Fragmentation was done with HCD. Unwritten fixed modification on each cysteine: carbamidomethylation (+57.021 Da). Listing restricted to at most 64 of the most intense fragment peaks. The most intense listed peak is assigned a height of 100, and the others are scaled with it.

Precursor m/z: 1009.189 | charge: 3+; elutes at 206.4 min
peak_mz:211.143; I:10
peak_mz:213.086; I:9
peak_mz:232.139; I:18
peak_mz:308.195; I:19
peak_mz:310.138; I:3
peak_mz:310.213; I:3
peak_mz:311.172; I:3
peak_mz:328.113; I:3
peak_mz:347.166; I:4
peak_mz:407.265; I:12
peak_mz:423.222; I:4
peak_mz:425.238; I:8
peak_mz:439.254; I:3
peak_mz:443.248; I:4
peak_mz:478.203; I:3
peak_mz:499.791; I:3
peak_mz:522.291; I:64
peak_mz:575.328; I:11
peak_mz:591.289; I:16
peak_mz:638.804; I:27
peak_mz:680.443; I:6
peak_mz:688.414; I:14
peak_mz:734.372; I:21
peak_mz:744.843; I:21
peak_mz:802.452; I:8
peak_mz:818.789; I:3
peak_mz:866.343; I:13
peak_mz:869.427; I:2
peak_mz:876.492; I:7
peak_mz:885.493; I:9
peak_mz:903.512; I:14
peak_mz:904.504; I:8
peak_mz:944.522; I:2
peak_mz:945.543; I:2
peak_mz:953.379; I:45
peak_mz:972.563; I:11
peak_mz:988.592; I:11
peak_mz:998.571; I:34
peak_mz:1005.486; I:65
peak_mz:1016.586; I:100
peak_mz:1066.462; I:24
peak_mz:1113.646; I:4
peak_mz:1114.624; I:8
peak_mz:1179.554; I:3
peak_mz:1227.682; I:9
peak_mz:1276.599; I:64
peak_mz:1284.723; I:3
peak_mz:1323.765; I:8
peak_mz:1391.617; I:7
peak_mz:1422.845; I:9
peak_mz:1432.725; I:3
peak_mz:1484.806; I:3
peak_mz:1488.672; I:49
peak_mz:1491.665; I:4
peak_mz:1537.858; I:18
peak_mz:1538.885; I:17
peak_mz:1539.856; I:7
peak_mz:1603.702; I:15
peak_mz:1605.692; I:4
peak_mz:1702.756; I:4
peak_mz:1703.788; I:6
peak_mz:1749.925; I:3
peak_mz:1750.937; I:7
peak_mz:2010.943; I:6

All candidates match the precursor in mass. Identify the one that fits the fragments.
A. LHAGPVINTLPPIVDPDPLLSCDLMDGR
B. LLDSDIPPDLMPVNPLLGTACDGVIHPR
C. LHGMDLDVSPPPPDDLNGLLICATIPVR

A = LHAGPVINTLPPIVDPDPLLSCDLMDGR. In terms of matched b and y ions, the counts are 26 for A, 0 for B and 0 for C.

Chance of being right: 99%
Assignments:
- b10, 1016.586
- y18++, 1005.486
- PPIVD internal, 522.291
- y11, 1276.599
- y13, 1488.672
- y8, 953.379
- b10-H2O, 998.571
- y11++, 638.804
- y9, 1066.462
- y13++, 744.843
- LPP internal, 308.195
- y2, 232.139
- b15, 1537.858
- y5, 591.289
- y14, 1603.702
- b9, 903.512
- b7, 688.414
- y7, 866.343
- PPIV internal, 407.265
- a10, 988.592
- b6, 575.328
- LP internal, 211.143
- b9-H2O, 885.493
- b14, 1422.845
- DP internal, 213.086
- PIVD internal, 425.238
- b8, 802.452
- b13, 1323.765
- b17 isotope, 1750.937
- y12, 1391.617
- b11, 1113.646
- b9-H2O++, 443.248
- y3, 347.166
- PDPL internal, 423.222
- y15, 1702.756
- b17, 1749.925
- PDP internal, 310.138
- y10, 1179.554
- b10-H2O++, 499.791
- DPLL internal, 439.254
- PVI internal, 310.213
- y4, 478.203
- DPD internal, 328.113